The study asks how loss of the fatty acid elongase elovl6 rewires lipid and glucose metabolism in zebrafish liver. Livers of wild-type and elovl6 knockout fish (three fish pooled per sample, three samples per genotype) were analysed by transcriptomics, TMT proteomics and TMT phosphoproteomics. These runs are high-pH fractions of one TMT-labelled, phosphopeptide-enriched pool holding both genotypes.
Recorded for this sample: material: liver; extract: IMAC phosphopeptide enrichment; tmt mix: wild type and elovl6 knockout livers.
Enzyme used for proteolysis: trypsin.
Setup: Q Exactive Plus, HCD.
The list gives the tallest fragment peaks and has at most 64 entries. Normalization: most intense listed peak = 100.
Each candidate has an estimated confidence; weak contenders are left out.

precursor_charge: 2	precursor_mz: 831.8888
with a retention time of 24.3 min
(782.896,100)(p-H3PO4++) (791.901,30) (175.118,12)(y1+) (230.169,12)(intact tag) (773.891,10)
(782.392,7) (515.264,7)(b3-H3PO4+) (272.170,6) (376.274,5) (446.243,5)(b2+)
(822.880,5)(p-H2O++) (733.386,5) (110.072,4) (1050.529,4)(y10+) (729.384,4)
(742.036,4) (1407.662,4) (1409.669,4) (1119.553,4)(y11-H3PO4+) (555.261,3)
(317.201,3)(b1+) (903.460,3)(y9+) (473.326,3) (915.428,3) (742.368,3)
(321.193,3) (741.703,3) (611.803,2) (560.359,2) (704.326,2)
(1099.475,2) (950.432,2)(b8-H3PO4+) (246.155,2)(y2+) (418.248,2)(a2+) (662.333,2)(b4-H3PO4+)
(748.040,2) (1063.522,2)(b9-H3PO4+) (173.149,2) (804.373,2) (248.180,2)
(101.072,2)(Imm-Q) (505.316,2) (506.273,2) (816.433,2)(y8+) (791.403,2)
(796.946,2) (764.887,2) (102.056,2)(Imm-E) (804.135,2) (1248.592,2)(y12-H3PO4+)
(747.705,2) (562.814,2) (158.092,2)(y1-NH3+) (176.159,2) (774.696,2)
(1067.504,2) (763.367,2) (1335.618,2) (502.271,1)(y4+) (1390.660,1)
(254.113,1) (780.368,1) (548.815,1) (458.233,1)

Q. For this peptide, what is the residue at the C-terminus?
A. Arginine, i.e. R.

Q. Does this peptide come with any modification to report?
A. Affirmative: a TMT 6/10/11-plex tag on the N-terminus and phosphorylation on S3.

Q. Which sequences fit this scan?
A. [TMT6plex]-SES[Phospho]FSSGGIQQAR [99%]

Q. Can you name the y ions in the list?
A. y1, y2, y4, y8, y9 and y10.

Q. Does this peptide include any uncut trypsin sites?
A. No missed cleavages.

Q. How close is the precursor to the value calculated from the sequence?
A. The m/z calculates to 831.8879, so the error is +1.0 ppm.